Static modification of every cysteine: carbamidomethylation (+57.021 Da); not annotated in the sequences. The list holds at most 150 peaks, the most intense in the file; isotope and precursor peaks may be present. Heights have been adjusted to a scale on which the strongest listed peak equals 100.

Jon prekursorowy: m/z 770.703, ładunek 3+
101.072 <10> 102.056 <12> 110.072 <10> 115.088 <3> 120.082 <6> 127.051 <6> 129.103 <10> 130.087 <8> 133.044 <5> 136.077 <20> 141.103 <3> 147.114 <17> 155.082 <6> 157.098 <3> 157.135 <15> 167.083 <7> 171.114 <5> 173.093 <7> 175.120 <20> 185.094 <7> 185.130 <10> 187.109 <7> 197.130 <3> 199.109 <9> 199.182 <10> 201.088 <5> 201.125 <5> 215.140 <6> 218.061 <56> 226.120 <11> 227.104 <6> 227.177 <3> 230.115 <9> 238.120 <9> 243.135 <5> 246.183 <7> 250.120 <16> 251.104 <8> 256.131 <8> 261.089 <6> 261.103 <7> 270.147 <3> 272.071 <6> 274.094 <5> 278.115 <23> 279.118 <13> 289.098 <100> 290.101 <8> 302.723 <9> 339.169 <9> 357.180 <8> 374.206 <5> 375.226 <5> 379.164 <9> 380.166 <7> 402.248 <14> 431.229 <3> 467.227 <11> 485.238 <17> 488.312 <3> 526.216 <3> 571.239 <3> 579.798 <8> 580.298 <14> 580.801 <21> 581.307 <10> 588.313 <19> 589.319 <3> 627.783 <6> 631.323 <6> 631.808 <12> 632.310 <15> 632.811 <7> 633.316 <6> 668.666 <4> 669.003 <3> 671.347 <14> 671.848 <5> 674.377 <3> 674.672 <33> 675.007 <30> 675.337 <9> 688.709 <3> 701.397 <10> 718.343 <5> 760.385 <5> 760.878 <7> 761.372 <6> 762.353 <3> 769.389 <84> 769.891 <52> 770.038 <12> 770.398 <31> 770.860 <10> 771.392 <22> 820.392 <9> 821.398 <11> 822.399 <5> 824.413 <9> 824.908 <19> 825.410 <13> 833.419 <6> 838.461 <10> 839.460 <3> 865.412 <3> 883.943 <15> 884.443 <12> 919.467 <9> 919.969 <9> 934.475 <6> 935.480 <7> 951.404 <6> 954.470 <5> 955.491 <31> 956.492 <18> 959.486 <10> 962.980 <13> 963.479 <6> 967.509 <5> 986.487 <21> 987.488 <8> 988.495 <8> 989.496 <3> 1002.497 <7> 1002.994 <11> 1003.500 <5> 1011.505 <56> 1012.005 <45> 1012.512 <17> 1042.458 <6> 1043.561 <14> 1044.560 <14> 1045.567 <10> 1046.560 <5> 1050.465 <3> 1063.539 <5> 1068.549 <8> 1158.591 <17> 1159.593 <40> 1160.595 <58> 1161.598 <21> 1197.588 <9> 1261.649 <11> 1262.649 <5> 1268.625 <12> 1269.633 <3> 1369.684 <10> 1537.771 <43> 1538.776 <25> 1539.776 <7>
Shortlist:
- CGAPSATQPATAETQ(+0.98)HIADQVR | confident
Intensity explained: 44% | Bonds covered: 17 of 21 | Species: Homo sapiens | Measured neutral mass: 2309.087 Da | Residues whose order the peaks leave open: C1-G2, P9-A10, A18-D19, Q20-V21
Peak labels: y1 175.12, y3 402.25, y5 588.31, y6 701.40, y7 838.46, y8 967.51, y9 1068.55, y10 1197.59, y11 1268.63, y12 1369.68, y14 1537.77, y15 2+ 833.42, y16 2+ 883.94, y17 2+ 919.47, y18 2+ 962.98, y19 2+ 1011.51, y19 3+ 674.67, b2 218.06, b3 289.10, b11 1042.46, y14-H2O 2+ 760.39, y14-NH3 2+ 760.88, y15-H2O 2+ 824.41, y15-NH3 2+ 824.91, y18-NH3 2+ 954.47, y19-H2O 2+ 1002.50, y19-NH3 2+ 1002.99, b6-H2O 526.22, a1 133.04, a3 261.10, internal GAP 226.12, internal APS-H2O 238.12, internal APS 256.13, internal PAT 270.15, internal PSAT 357.18, internal PSATQ 485.24, immonium Q 101.07, immonium E 102.06, immonium H 110.07, b3 isotope 290.10, y5 isotope 589.32, y19 3+ isotope 675.01, y19 3+ 2nd isotope 675.34, y15-NH3 2+ isotope 825.41, y7 isotope 839.46, y16 2+ isotope 884.44, y17 2+ isotope 919.97, y18 2+ isotope 963.48, y19-NH3 2+ isotope 1003.50, y19 2+ isotope 1012.01, y19 2+ 2nd isotope 1012.51, y11 isotope 1269.63, y14 isotope 1538.78, y14 2nd isotope 1539.78

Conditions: The biological material was derived from Homo sapiens. Experimental condition: material: saliva; clinical group: healthy; fraction: 8. Fragmentation = HCD.